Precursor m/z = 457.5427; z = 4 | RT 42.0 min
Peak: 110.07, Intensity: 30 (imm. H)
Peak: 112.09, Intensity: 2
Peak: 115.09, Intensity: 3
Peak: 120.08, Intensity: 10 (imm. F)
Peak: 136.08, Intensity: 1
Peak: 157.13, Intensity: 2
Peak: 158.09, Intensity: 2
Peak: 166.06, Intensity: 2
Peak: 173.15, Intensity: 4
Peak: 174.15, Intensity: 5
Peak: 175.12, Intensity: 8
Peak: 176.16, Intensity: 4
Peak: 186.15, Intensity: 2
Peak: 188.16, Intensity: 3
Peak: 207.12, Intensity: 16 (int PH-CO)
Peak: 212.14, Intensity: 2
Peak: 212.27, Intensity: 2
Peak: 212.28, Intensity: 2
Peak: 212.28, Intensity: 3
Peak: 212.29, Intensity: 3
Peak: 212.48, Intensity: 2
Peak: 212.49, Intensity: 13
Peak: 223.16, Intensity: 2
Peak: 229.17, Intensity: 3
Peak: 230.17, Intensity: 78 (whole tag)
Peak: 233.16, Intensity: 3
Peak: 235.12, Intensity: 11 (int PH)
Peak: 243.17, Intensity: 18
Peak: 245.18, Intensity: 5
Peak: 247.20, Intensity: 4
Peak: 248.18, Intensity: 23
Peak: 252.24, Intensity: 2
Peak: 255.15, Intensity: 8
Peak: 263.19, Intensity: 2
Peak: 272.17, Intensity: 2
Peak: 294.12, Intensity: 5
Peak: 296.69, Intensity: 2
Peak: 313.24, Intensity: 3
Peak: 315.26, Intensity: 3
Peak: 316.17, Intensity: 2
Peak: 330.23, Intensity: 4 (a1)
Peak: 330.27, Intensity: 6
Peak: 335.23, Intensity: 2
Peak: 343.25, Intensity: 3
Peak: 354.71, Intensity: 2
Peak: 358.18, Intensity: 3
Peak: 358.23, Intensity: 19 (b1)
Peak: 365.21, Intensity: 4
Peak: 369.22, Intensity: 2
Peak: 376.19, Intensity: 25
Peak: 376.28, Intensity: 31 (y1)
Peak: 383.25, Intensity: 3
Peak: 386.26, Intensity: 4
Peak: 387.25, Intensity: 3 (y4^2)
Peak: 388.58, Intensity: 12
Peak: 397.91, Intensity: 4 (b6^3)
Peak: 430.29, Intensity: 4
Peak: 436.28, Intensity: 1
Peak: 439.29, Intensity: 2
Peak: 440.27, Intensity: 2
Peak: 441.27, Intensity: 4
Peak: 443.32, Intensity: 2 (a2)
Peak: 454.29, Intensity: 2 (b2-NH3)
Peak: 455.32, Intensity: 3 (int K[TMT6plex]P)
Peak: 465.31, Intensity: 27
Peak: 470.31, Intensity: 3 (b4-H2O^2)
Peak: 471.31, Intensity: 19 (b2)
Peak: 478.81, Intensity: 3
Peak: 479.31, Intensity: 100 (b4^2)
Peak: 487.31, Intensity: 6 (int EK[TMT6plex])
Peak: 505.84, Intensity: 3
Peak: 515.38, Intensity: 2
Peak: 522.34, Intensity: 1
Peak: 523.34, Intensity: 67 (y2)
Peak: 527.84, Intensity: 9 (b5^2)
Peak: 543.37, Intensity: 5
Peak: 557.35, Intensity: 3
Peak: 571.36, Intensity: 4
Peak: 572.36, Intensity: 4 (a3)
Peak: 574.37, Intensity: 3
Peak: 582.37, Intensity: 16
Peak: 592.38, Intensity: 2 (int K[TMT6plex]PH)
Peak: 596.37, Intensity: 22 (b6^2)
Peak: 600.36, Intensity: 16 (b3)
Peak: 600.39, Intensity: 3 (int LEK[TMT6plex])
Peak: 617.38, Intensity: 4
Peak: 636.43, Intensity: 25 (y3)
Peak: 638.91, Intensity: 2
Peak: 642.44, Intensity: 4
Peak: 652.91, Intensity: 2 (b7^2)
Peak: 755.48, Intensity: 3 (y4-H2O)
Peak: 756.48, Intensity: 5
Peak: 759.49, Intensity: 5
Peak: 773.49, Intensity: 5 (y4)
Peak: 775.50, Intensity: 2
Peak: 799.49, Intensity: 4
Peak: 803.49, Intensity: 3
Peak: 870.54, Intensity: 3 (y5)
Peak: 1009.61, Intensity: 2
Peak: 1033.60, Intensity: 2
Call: [TMT6plex]-QLEK[TMT6plex]PHLFK[TMT6plex]
Confidence in the match: almost certain, 99%
Elemental formula: C78[13C]12H146N17[15N]3O19
Matched intensity: 60%
Bond coverage: 8 of 8
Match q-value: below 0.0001
Source protein: Large ribosomal subunit protein uL29 (rpmC, Q31L15)

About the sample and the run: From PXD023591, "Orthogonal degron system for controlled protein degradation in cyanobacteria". Species of origin: Synechococcus elongatus PCC 7942 = FACHB-805. Sample details: strain: PCC 7942; method: TMT labelling, nanoLC-MS/MS Q Exactive HF-X, HCD DDA; mixed conditions: uninduced, 2 h induced, 4 h induced degron system (3 replicates each). Proteins were digested with trypsin.